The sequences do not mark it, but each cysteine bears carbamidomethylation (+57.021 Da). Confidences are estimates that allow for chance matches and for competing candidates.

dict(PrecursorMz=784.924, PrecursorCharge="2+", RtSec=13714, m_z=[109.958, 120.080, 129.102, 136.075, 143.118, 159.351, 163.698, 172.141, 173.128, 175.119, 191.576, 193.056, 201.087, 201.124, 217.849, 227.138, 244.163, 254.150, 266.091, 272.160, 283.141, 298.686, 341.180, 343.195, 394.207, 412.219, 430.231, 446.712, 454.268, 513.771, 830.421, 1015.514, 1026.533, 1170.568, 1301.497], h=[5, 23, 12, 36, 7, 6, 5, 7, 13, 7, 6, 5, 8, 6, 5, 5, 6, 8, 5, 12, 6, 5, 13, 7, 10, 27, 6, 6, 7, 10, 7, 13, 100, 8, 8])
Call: SAIASIPVGPQPEFR
Estimated confidence: 90%
Could also be: none
Mods: none
Elemental formula: C71H113N19O21
Explained intensity: 57%
Backbone bonds with an ion: 6 of 14
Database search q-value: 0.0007
Protein: WW domain-containing protein (TRIADDRAFT_51704, B3RKJ6)
Location: 514-528
Precursor neutral mass: 1567.833 Da
Order taken from the database: S1-I3, P7-V8, G9-F14
Assigned peaks: 1026.533 -> y9 | 412.219 -> b5-H2O | 120.080 -> Imm-F | 173.128 -> int SI-CO | 272.160 -> b3 | 513.771 -> y9(2+) | 254.150 -> b3-H2O | 175.119 -> y1 | 830.421 -> y7 | 343.195 -> b4 | 244.163 -> a3 | 201.124 -> int SI | 430.231 -> b5 | 283.141 -> int GPQ

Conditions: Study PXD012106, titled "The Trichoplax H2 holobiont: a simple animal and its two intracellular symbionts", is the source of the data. Source organism: Trichoplax sp. H2. Recorded for this sample: material: whole animals. Digest: trypsin. MS instrument: Q Exactive | fragmentation: HCD.